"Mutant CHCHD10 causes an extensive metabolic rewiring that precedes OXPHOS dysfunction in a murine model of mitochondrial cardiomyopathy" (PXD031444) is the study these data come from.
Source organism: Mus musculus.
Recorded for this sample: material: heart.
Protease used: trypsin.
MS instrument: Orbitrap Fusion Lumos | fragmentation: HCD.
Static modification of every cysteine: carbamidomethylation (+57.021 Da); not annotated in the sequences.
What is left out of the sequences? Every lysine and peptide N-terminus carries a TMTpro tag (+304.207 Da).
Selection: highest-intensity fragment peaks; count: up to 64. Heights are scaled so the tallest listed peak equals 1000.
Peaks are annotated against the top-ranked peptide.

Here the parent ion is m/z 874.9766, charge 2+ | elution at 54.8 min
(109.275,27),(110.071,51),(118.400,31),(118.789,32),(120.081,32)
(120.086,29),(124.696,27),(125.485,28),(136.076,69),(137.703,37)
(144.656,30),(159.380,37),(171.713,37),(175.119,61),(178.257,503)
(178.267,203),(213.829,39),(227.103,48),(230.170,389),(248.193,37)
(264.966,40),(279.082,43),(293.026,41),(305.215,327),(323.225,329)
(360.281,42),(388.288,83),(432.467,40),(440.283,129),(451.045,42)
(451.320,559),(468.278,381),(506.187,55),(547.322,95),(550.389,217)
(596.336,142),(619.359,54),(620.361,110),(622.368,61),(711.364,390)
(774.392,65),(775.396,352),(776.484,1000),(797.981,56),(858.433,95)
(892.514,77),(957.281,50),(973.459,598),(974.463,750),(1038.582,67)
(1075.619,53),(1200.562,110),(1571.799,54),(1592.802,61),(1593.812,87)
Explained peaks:
120.081	immonium F
136.076	immonium Y
227.103	int PE
305.215	whole tag
440.283	a1
451.320	y1
468.278	b1
506.187	int QDFD
550.389	y2
596.336	b2
711.364	b3
776.484	y4
858.433	b4
973.459	b5
1038.582	y6
Best match: YQDFDPEVK - 99%
Calculated mass: 1747.9278 Da | Protein match: Prothrombin (F2, P19221) | Neutral mass: 1747.939 Da